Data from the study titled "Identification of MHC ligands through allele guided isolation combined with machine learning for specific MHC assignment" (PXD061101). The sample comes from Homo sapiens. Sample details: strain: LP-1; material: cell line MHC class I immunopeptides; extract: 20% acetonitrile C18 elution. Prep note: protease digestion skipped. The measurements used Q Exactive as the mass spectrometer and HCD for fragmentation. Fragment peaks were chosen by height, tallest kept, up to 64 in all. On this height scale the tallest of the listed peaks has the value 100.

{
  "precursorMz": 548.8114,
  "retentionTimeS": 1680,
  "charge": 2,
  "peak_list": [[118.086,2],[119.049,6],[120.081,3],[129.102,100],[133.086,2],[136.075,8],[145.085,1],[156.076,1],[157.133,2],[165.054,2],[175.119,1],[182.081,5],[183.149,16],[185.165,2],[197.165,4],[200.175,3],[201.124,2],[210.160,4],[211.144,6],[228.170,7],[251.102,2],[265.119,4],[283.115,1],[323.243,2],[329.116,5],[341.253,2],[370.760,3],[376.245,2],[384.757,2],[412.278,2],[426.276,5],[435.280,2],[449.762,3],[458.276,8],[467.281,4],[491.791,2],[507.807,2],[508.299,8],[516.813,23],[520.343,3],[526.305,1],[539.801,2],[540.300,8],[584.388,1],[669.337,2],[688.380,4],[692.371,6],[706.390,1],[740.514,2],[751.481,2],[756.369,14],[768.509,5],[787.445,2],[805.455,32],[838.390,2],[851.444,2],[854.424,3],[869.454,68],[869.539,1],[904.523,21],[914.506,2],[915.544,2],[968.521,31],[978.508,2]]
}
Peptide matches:
1. KVLSRALM[Oxidation]Y (confident, 99%)
PTMs: oxidation on M8
Elemental formula: C49H85N13O13S
Calculated monoisotopic mass: 1095.6111 Da
Matched intensity: 59%
Backbone bonds with an ion: 7 of 8
Protein match: Probable E3 ubiquitin-protein ligase HECTD4 (HECTD4, Q9Y4D8)
Identified fragments:
| m/z | ion |
|---|---|
| 136.075 | immonium Y |
| 182.081 | y1 |
| 200.175 | a2 |
| 201.124 | int(LS) |
| 210.160 | b2-H2O |
| 211.144 | b2-NH3 |
| 228.170 | b2 |
| 265.119 | y2-CH4SO |
| 323.243 | b3-H2O |
| 329.116 | y2 |
| 341.253 | b3 |
| 376.245 | b7-NH3²⁺ |
| 384.757 | b7²⁺ |
| 449.762 | b8-NH3²⁺ |
| 458.276 | b8²⁺ |
| 516.813 | precursor-CH4SO²⁺ |
| 539.801 | precursor-H2O²⁺ |
| 540.300 | precursor-NH3²⁺ |
| 584.388 | b5 |
| 669.337 | y5 |
| 692.371 | y6-CH4SO |
| 740.514 | a7 |
| 751.481 | b7-NH3 |
| 756.369 | y6 |
| 768.509 | b7 |
| 805.455 | y7-CH4SO |
| 851.444 | y7-H2O |
| 869.454 | y7 |
| 904.523 | y8-CH4SO |
| 915.544 | b8 |
| 968.521 | y8 |